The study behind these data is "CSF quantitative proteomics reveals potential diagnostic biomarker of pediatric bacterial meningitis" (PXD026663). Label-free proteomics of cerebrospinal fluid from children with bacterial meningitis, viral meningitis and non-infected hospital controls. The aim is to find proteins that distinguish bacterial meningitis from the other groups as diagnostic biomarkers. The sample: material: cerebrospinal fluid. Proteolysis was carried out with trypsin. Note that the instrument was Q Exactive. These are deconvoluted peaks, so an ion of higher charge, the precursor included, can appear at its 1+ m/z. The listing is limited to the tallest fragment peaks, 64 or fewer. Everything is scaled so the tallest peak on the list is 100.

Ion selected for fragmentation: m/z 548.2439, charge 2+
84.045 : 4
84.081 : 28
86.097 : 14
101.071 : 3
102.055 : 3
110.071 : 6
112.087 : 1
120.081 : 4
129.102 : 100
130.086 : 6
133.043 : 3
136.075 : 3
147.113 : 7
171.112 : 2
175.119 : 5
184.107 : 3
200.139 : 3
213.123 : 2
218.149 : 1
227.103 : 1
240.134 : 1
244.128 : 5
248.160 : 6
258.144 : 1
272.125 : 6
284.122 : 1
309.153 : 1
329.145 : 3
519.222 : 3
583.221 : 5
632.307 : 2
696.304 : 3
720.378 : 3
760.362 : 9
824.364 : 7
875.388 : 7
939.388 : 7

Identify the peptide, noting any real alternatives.
(cam)-VDGALC(cam)M(ox)EK
Confidence: 90%

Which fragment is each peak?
[(84.045, "immonium E-H2O"), (84.081, "immonium K-NH3"), (86.097, "immonium L/I"), (102.055, "immonium E"), (129.102, "a1+"), (130.086, "y1-NH3+"), (133.043, "immonium C(cam)"), (147.113, "y1+"), (244.128, "a2+"), (258.144, "y2-H2O+"), (272.125, "b2+"), (329.145, "b3+"), (519.222, "y4-CH4SO+"), (583.221, "y4+"), (632.307, "y5-CH4SO+"), (696.304, "y5+"), (760.362, "y7-CH4SO+"), (824.364, "y7+"), (875.388, "y8-CH4SO+"), (939.388, "y8+")]